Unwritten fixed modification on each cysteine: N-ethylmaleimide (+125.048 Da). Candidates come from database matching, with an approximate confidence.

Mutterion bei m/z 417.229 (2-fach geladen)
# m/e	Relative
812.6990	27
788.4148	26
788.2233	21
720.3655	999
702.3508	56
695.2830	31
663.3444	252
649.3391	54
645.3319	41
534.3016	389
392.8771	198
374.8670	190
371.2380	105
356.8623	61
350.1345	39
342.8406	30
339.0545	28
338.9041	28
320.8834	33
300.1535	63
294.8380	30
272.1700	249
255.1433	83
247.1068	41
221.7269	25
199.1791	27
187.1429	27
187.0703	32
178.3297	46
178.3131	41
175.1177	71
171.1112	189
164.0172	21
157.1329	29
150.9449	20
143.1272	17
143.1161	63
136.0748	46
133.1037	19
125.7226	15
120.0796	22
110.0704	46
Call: LGEYVPR (99%)
Mods: none
Calculated mass: 832.4443 Da
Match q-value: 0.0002
Observed mass: 832.443 Da
Residues the ladder does not order: none
Ion assignments:
ion	m/z
y6+	720.3655
y4+	534.3016
y5+	663.3444
y2+	272.1700
b2+	171.1112
y3+	371.2380
y2-NH3+	255.1433
y1+	175.1177
a2+	143.1161
b3+	300.1535
y6-H2O+	702.3508
imm(Y)	136.0748
y5-H2O+	645.3319
int(GEY)	350.1345
int(GE)	187.0703

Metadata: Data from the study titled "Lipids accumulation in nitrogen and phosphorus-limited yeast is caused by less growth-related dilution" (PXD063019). Species listed for the study: Yarrowia lipolytica and Rhodotorula toruloides. Sample details: strain: IFO0880; material: cells; method: label-free data-dependent acquisition, Orbitrap Fusion Lumos. Proteolytic enzyme: trypsin. How were the ions fragmented? By HCD.